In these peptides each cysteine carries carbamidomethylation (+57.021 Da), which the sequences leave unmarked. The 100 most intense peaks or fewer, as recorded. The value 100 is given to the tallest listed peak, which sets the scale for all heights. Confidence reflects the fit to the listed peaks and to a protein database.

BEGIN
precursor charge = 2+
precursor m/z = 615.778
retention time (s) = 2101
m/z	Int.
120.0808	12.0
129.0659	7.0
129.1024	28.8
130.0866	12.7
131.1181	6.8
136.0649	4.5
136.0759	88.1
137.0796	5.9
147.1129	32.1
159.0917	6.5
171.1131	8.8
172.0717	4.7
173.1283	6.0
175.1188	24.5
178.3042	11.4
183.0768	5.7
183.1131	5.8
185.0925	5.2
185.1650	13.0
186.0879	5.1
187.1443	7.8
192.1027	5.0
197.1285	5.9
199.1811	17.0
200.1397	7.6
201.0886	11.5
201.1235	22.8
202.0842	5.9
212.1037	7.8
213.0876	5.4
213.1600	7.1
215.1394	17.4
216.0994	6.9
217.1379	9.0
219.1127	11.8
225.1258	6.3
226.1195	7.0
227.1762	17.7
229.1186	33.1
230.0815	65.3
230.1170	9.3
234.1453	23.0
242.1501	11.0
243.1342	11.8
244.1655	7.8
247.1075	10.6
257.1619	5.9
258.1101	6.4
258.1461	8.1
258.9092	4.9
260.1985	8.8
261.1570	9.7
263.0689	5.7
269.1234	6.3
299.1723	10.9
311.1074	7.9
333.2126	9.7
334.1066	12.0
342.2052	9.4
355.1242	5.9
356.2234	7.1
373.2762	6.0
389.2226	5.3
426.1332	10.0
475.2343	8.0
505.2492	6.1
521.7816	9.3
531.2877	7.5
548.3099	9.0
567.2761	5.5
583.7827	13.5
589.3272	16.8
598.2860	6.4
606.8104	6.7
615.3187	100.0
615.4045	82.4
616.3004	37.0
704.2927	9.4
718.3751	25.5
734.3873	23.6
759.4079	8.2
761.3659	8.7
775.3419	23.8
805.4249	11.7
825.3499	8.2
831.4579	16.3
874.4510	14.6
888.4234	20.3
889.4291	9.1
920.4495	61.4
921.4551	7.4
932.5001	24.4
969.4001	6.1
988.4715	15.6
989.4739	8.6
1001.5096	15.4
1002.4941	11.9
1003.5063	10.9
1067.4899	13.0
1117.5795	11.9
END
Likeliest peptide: YM(+15.99)DAWNTVSK
Estimated confidence: 99%
Lower-ranked matches: none
Mods: oxidation on M2; Formula: C54H79N13O18S; Theoretical neutral mass: 1229.5387 Da; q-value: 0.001; Observed mass: 1229.541 Da
Fragment annotation:
136.0759	imm(Y)
920.4495	y8
147.1129	y1
129.1024	y1-H2O
734.3873	y6
234.1453	y2
583.7827	prec-CH4SO 2+
1067.4899	y9
130.0866	y1-NH3
334.1066	internal-M(+15.99)DA
805.4249	y7
247.1075	b2-CH4SO
426.1332	b3
333.2126	y3
548.3099	y5
311.1074	b2
531.2877	y5-NH3
921.4551	y8 isotope
159.0917	imm(W)
137.0796	imm(Y) isotope

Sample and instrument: Digested with trypsin. MS instrument: Orbitrap Fusion Lumos.